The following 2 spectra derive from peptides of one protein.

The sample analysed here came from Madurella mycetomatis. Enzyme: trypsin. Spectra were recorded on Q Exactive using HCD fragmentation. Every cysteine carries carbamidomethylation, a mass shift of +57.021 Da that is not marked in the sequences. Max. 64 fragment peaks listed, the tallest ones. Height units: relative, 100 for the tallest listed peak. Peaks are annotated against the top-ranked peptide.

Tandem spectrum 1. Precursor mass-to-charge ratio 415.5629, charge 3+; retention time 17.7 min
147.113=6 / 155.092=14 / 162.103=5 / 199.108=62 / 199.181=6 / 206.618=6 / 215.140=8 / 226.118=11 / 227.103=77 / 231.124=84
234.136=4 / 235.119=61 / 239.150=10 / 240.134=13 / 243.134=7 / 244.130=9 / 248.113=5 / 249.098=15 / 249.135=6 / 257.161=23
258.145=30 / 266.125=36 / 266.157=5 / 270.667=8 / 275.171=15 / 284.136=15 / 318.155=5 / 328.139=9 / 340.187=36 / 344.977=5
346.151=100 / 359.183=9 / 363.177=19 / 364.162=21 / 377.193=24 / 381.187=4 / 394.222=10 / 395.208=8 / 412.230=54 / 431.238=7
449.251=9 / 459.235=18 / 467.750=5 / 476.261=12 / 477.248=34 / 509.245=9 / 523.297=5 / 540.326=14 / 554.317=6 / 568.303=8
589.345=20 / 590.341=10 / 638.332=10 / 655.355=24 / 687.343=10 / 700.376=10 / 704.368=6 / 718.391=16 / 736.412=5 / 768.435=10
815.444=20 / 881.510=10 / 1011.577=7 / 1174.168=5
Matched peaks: y1 (147.11); int PE-CO (199.11); y3^2 (206.62); int EL-CO (215.14); int PE (227.10); b2 (235.12); int EL (243.13); int DK (244.13); y2-H2O (257.16); y2-NH3 (258.15); int HQ (266.13); y4^2 (270.67); y2 (275.17); int PEL (340.19); b3-H2O (346.15); b3 (364.16); int DKH (381.19); y3-H2O (394.22); y3-NH3 (395.21); y3 (412.23); a4 (449.25); b4-H2O (459.24); b4 (477.25); int DKHQ (509.25); y4-NH3 (523.30); y4 (540.33); y9^2 (554.32); y5-NH3 (638.33); y5 (655.36); b6-H2O (687.34); y6 (768.44); b7-H2O (815.44); y7 (881.51)
First choice: HPELLDKHQK
Estimated probability: 0.99

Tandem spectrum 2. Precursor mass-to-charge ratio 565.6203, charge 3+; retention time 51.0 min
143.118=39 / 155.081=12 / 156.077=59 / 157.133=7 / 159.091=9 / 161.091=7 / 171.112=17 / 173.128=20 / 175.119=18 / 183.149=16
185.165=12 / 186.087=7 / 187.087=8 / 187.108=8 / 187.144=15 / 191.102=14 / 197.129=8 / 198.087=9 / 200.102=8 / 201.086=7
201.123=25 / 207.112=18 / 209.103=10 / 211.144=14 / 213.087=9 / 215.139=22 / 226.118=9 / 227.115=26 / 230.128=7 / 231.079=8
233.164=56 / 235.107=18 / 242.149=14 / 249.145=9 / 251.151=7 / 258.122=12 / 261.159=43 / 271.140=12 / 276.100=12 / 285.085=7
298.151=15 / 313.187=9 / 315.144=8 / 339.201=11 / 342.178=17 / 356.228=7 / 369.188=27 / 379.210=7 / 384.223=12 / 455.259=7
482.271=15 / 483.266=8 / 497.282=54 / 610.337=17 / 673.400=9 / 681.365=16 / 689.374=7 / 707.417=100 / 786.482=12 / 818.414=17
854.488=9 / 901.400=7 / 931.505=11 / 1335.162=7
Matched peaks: a2 (143.12); y1 (156.08); b2 (171.11); int AGA (200.10); y2-H2O (209.10); y2 (227.12); int IAG (242.15); int QAA (271.14); y3 (298.15); int IAGA (313.19); y4 (369.19); y5 (482.27); y8 (681.37); b10 (901.40)
First choice: GISNDGQAASIAGAIAAAH
Estimated probability: 0.99

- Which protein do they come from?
  Fructose-bisphosphate aldolase (MMYC01_201349, G0Z837).

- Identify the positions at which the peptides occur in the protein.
  GISNDGQAASIAGAIAAAH (75-93), HPELLDKHQK (239-248).

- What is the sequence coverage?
  A total of 29 of 363 residues (8%).